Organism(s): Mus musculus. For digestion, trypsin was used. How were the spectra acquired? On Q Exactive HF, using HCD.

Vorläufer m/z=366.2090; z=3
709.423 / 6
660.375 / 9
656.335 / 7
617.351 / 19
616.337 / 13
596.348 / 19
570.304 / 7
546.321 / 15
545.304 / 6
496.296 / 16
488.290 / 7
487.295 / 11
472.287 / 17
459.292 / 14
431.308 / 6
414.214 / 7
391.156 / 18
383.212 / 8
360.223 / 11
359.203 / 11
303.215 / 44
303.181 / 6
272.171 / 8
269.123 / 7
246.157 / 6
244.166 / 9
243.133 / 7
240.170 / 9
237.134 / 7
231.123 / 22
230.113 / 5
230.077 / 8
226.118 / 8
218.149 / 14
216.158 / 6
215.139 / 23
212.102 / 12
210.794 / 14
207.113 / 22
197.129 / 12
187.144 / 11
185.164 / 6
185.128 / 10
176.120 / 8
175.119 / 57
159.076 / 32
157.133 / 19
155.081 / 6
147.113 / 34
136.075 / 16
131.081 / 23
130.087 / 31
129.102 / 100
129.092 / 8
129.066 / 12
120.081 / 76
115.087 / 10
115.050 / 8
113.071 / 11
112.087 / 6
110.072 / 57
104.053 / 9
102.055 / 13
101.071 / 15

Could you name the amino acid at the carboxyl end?
K, lysine.

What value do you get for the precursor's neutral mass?
1095.605 Da, found by subtracting 1.00728 from the m/z and multiplying the difference by 3.

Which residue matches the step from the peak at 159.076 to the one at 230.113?
The difference is 71.037, which corresponds to alanine (A), residue mass 71.037.

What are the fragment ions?
147.113: y1 +K
218.149: y2 +A
360.223: y4 +AA
459.292: y5 +V
596.348: y6 +H
159.076: b2 +TG
230.113: b3 +A
129.102: y1-H2O
130.087: y1-NH3
212.102: b3-H2O
131.081: a2
110.072: immonium H

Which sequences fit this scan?
1. TGASALHVAAAK (almost certain)